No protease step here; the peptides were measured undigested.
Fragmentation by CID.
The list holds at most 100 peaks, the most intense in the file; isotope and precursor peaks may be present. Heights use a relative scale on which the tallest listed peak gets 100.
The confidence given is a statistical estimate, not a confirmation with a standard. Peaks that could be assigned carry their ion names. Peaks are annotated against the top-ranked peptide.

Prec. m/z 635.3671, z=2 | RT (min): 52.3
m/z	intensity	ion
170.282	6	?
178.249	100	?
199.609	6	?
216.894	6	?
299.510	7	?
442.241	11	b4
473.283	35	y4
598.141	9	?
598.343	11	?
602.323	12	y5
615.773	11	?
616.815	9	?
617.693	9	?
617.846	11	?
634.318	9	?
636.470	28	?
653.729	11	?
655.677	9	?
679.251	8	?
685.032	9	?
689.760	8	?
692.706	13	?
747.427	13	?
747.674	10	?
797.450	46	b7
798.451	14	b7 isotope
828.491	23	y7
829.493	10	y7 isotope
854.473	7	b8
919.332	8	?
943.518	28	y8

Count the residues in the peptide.
11 amino acid residues.

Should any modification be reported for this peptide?
No modifications to list.

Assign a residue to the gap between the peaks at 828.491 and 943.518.
The step is 115.027; aspartate (D) has residue mass 115.027 and matches it.

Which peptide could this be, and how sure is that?
AVRDILEGIQR (prob. 99%)

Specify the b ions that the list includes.
b4, b7 and b8.